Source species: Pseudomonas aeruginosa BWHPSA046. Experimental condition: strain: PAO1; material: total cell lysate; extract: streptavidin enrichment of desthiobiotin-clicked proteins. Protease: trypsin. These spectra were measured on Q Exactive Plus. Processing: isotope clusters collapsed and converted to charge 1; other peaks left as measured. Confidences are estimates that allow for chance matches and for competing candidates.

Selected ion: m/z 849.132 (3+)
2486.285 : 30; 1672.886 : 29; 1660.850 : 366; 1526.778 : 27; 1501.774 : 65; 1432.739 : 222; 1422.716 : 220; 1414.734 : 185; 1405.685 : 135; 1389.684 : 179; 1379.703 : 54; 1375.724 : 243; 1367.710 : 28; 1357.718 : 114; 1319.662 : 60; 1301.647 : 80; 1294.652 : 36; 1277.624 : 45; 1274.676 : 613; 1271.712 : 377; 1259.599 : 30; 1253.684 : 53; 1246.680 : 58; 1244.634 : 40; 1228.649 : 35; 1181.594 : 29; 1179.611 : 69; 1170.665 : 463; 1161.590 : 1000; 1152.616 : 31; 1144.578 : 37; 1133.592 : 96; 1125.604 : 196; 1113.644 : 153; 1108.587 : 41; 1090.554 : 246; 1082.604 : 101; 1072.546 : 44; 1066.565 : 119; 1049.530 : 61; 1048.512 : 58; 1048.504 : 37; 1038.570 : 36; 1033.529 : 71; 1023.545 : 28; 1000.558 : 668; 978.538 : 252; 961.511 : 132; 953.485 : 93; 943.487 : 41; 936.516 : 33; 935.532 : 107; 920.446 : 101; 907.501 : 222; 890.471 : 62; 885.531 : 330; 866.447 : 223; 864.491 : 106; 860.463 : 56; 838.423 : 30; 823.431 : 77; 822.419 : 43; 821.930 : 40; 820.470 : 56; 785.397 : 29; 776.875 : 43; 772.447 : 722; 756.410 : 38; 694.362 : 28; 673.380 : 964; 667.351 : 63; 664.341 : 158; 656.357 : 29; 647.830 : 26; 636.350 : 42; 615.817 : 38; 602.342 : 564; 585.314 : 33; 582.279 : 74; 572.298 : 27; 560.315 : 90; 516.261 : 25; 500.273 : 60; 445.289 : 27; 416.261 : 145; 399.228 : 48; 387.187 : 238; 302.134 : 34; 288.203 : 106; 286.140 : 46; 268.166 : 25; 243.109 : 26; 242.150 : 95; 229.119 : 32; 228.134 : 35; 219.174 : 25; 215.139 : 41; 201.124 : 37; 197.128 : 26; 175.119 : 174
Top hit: LQVEH(+57.02)PVTEAITGLDLVAWQIR
Probability: 80%
Runners-up: LQVE(+57.02)HPVTEAITGLDLVAWQIR [10%]
The doubt is over which residue is modified.
Measured neutral mass: 2544.374 Da
Interpreted peaks, assuming the first:
175.119 → y1
197.128 → internal PV
201.124 → internal VT
215.139 → internal IT
228.134 → internal QV
229.119 → internal VE
242.150 → b2
286.140 → internal GLD
288.203 → y2
302.134 → internal TEA
387.187 → internal TGLD
399.228 → internal GLDL
416.261 → y3
572.298 → b10-H2O++
585.314 → y4-NH3
602.342 → y4
636.350 → a5
656.357 → y5-NH3
664.341 → b5
673.380 → y5
772.447 → y6
821.930 → b15-H2O++
822.419 → b15-NH3++
860.463 → b7
885.531 → y7
961.511 → b8
1000.558 → y8
1038.570 → y18++
1072.546 → b9-H2O
1090.554 → b9
1113.644 → y9
1133.592 → a10
1152.616 → y20++
1161.590 → b10
1170.665 → y10
1246.680 → a11
1271.712 → y11
1274.676 → b11
1357.718 → b12-H2O
1375.724 → b12
1414.734 → b13-H2O
1432.739 → b13
1660.850 → b15